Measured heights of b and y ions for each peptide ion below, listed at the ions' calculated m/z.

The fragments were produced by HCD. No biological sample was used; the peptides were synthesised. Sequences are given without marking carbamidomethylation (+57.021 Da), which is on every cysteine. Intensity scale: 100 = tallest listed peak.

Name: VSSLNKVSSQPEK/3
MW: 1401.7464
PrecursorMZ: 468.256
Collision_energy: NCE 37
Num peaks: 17
147.113 25 y1
187.108 17 b2
276.155 10 y2
373.208 100 y3
408.235 2 b8²⁺
451.751 4 y8²⁺
501.267 4 y4
508.772 9 y9²⁺
565.314 5 y10²⁺
588.299 12 y5
608.830 7 y11²⁺
629.362 16 b6
652.346 12 y12²⁺
675.331 61 y6
774.399 48 y7
902.494 18 y8
1016.537 14 y9

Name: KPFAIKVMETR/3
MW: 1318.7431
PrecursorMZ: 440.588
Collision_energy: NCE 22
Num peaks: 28
175.119 11 y1
203.108 3 y3²⁺
222.634 3 b4²⁺
226.155 3 b2
268.628 12 y4²⁺
276.167 12 y2
279.176 4 b5²⁺
318.163 11 y5²⁺
343.223 18 b6²⁺
382.210 4 y6²⁺
392.758 9 b7²⁺
405.209 73 y3
438.752 1 y7²⁺
444.261 19 b4
458.278 8 b8²⁺
474.271 4 y8²⁺
522.799 8 b9²⁺
536.250 100 y4
547.805 18 y9²⁺
557.345 14 b5
596.331 100 y10²⁺
635.318 25 y5
685.440 57 b6
763.413 11 y6
784.508 18 b7
876.497 2 y7
915.548 5 b8
947.534 2 y8

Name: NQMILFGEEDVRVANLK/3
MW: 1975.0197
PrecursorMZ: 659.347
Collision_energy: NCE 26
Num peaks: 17
147.113 4 y1
243.109 46 b2
374.149 27 b3
374.240 2 y3
400.261 6 y7²⁺
487.233 11 b4
586.817 3 y10²⁺
600.317 3 b5
615.328 39 y11²⁺
688.862 59 y12²⁺
700.446 1 y6
745.404 100 y13²⁺
799.515 3 y7
801.946 73 y14²⁺
867.466 95 y15²⁺
1043.584 1 y9
1229.648 4 y11

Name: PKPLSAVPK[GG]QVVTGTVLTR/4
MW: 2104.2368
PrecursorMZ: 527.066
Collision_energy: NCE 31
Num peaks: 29
175.119 4 y1
226.155 12 b2
244.663 2 y4²⁺
276.167 6 y2
297.684 3 b6²⁺
347.218 10 b7²⁺
374.222 2 y7²⁺
389.251 25 y3
420.587 1 b11³⁺
436.292 1 b4
488.319 14 y4
516.814 1 b9²⁺
580.843 5 b10²⁺
589.367 8 y5
594.361 24 b6
630.377 12 b11²⁺
646.388 26 y6
658.388 5 y11²⁺
679.911 5 b12²⁺
693.429 24 b7
706.915 100 y12²⁺
730.435 4 b13²⁺
747.436 56 y7
756.449 2 y13²⁺
758.946 1 b14²⁺
809.470 3 b15²⁺
846.504 10 y8
945.573 5 y9
1073.631 7 y10

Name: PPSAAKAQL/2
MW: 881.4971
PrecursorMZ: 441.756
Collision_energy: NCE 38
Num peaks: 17
132.102 18 y1
195.113 88 b2
260.160 12 y2
276.661 2 b6²⁺
282.145 18 b3
312.179 5 b7²⁺
331.198 6 y3
353.182 35 b4
393.229 36 y8²⁺
424.219 100 b5
459.293 48 y4
530.330 29 y5
552.314 31 b6
601.367 32 y6
623.351 7 b7
688.399 71 y7
785.452 34 y8